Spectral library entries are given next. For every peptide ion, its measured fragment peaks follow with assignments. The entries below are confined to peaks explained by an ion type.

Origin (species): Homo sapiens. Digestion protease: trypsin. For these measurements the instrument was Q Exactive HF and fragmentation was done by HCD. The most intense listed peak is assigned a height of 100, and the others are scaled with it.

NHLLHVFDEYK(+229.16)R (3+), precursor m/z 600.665
110.072 <100> (imm. H), 136.076 <9> (imm. Y), 175.119 <20> (y1),
209.140 <22> (internal-HV-CO), 223.155 <14> (internal-HL-CO), 224.114 <8> (a2),
230.170 <33> (cleaved tag), 235.083 <81> (b2-NH3), 237.135 <14> (internal-HV),
251.150 <33> (internal-HL), 252.109 <73> (b2), 348.167 <12> (b3-NH3),
350.219 <7> (internal-LHV), 364.234 <13> (internal-HLL), 365.193 <22> (b3),
412.745 <19> (y4(2+)), 543.793 <6> (y6(2+)), 593.327 <9> (y7(2+)),
661.856 <16> (y8(2+)), 718.399 <10> (y9(2+)), 824.483 <12> (y4),
1086.578 <17> (y6), 1185.647 <10> (y7)
Est. probability: 99%

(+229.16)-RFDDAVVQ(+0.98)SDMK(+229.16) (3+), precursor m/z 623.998
120.081 <6> (imm. F), 193.639 <6> (b1(2+)), 230.170 <39> (cleaved tag),
324.687 <32> (b3(2+)), 376.275 <35> (y1), 382.200 <100> (b4(2+)),
386.271 <4> (b1), 417.718 <30> (b5(2+)), 467.253 <17> (b6(2+)),
507.316 <49> (y2), 516.787 <4> (b7(2+)), 622.343 <12> (y3),
631.339 <7> (b3-NH3), 648.366 <9> (b3), 709.375 <26> (y4),
746.366 <17> (b4-NH3), 763.393 <39> (b4), 817.403 <14> (b5-NH3),
820.407 <7> (y5-H2O), 834.430 <25> (b5), 838.417 <18> (y5),
905.503 <17> (a6), 916.472 <5> (b6-NH3), 933.499 <15> (b6),
937.485 <7> (y6)
Est. probability: 99%